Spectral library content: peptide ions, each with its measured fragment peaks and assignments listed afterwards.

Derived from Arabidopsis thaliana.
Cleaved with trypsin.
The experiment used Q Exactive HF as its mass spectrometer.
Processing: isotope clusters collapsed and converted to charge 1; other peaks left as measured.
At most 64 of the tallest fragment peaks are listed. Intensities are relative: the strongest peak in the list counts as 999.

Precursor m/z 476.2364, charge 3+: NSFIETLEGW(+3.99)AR
102.055 231 Imm-E
120.072 14
120.081 273 Imm-F
129.066 14
129.102 15
130.049 17
133.086 121
146.061 30
157.061 49
158.092 17 y_1-NH3
169.061 33
174.055 37
174.088 93 a_2
175.119 115 y_1
177.112 36
186.087 16
187.144 66 internal TL-CO
201.101 17
202.082 98 b_2
207.113 36 internal SF-CO
215.139 87 internal TL
229.129 37 y_2-NH3
233.165 106 internal FI-CO
235.107 47 internal SF
243.135 87 internal IE
245.092 15
246.156 131 y_2
256.115 75
261.160 51 internal FI
273.087 17
321.154 32 a_3
326.171 31 internal IET-H2O
331.142 72 b_3-H2O
332.126 14 b_3-NH3
337.660 30
344.183 39 internal IET
348.190 24 internal SFI
349.150 303 b_3
359.134 30
384.167 28
390.203 35 internal FIE
400.193 32
417.211 14
419.204 83 y_3-NH3
436.231 71 y_3
445.208 14 b_4-NH3
459.219 13
459.280 30
462.234 118 b_4
473.240 17
493.252 866 y_4
573.261 23 b_5-H2O
591.278 51 b_5
604.282 252 y_5-H2O
622.294 999 y_5
656.307 42
657.288 44
674.310 122 b_6-H2O
692.325 57 b_6
735.379 125 y_6
759.402 14
836.428 73 y_7
951.467 889
965.464 56 y_8
How sure: 0.90

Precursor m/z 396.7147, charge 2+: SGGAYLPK
56.050 95
60.045 307 a_1
70.066 226 Imm-P
72.081 999
84.081 127 Imm-K-NH3
86.097 852 Imm-L/I
104.017 38
104.053 87
110.071 111
117.066 226 a_2
120.081 184
129.066 61
129.103 128 y_1-H2O
130.086 66 y_1-NH3
136.076 98 Imm-Y
141.102 63
143.118 122
145.061 301 b_2
147.113 128 y_1
157.133 35
159.113 184
169.097 98
169.133 80
173.128 35
175.119 200
185.166 37
187.108 187
187.143 120
201.123 382
202.083 138 b_3
203.121 180
215.103 163
217.137 38
222.200 59
226.154 59 y_2-H2O
231.116 36
232.139 76
239.089 74
244.166 458 y_2
257.160 37
263.070 69
279.164 70
289.160 37
292.129 63 internal GAY
303.161 68
305.667 36
317.192 257
362.136 75
388.230 35
430.277 272
468.279 59
499.298 67
513.314 148
563.294 57
577.315 116
581.265 67
628.340 226
648.368 97 y_6
678.319 319
692.335 138
705.387 38 y_7
709.398 138
727.416 137
747.332 78
How sure: 0.98

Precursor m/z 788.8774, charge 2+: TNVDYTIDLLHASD
110.072 60 Imm-H
120.081 51
129.066 46
129.102 30
136.076 80 Imm-Y
159.091 30
171.076 38
172.071 37
175.119 29
185.092 26
186.123 30
188.103 51 a_2
199.071 39 b_2-NH3
200.139 72
201.087 36
209.104 54
214.119 30
216.098 632 b_2
254.114 37
270.144 54
272.124 50
298.138 32 b_3-NH3
315.166 98 b_3
327.158 39
329.145 27 internal NVD
356.144 33
413.165 60 b_4-NH3
429.172 224 y_4
430.192 124 b_4
456.224 55
469.230 33
542.258 72 y_5
655.340 58 y_6
682.317 43
693.399 26
742.941 68
757.465 40
758.417 30
764.434 40
770.368 166 y_7
844.516 46
883.452 93 y_8
927.503 38
933.483 39
971.478 28
984.501 129 y_9
1000.609 122
1042.527 50
1045.562 45
1048.580 41
1102.590 147
1129.567 34
1147.575 70
1201.666 27
1201.686 41
1203.646 30
1234.703 91
1262.590 170 y_11
1291.671 29
1305.744 35
1361.656 86 y_12
1478.724 30
1511.897 815
1575.890 999
How sure: 0.99